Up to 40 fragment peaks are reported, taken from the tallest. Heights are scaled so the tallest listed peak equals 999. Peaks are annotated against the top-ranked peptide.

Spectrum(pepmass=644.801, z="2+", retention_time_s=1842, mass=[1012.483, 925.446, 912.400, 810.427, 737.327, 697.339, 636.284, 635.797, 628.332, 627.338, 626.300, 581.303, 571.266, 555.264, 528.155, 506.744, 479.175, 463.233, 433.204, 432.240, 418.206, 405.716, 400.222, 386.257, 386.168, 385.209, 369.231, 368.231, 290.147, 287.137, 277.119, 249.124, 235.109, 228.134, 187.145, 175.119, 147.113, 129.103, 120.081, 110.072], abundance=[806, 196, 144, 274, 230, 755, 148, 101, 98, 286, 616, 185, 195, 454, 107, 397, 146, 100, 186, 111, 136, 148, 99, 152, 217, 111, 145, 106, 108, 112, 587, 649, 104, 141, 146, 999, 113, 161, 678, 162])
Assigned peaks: {"y1": 175.12, "y9": 1012.48, "y6": 697.34, "immonium F": 120.08, "a2": 249.12, "y5": 626.30, "b2": 277.12, "y4": 555.26, "y9^2": 506.74, "y7": 810.43, "y8": 925.45, "y10^2": 571.27, "immonium H": 110.07, "y7^2": 405.72, "p-NH3^2": 636.28, "b4": 479.18, "y3": 418.21, "y2": 290.15, "p-H2O^2": 635.80, "y8^2": 463.23}
ID: FESDLAAHQDR, probability 99%
Modifications: none | Calculated mass: 1287.5844 Da | Explained intensity: 72% | Backbone bonds with an ion: 10 of 10 | Measured neutral mass: 1287.587 Da | Termini: one end was not made by the enzyme

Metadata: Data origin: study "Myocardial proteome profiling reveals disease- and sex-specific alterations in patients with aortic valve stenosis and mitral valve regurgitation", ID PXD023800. Sample source (organism): Homo sapiens. Protein digestion was performed with trypsin. Fragmentation = HCD.